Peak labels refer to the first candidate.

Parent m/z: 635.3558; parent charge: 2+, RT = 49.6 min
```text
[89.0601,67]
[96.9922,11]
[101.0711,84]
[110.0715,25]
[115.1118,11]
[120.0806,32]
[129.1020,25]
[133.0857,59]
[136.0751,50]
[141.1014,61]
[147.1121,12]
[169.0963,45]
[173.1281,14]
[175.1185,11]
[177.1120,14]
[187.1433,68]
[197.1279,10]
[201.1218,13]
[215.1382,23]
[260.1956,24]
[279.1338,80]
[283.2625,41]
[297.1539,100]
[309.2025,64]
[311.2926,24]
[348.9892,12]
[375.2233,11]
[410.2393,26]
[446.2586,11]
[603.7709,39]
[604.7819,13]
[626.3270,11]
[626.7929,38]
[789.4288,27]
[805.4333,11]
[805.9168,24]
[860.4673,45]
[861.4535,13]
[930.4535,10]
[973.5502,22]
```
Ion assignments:
- 147.11: y1+ +K
- 260.20: y2+ +I
- 375.22: y3+ +D
- 446.26: y4+ +A
- 789.43: y7+ +TEI
- 860.47: y8+ +A
- 973.55: y9+ +L
- 169.10: b2+ +[Delta:H(2)C(2)]-AA
- 297.15: b3+ +Q
- 410.24: b4+ +L
- 129.10: y1-H2O+
- 141.10: a2+
- 101.07: imm Q
Proposed sequence: [Delta:H(2)C(2)]-AAQLATEIADIK
How sure: 0.85
Other candidates: another sequence or form - 0.15
Mods: an acetaldehyde adduct on the N-terminus
Precursor mass error: -0.4 ppm
Matched intensity: 38%
Backbone bonds with an ion: 8 of 11
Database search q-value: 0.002
Protein: Early endosome antigen 1 (Eea1, Q8BL66)
Order not fixed by the main ion series: A1-A2, T6-I8

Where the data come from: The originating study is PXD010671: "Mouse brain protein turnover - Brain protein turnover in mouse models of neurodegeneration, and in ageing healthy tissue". Sample source (organism): Mus musculus. The study combines metabolic labelling of live mice with heavy lysine (K6) and proteomic profiling to measure protein turnover and abundance in brain and spinal cord. Mouse models of neurodegeneration (TgCRND8, App NL-F knockin, SOD1-G93A) at presymptomatic and symptomatic ages are compared with age-matched wild-type mice, and ageing wild-type mice are also compared. Recorded for this sample: medium: heavy lysine (13C6-lysine) diet. Enzyme used for proteolysis: trypsin. Note that the data were acquired on Q Exactive with HCD fragmentation.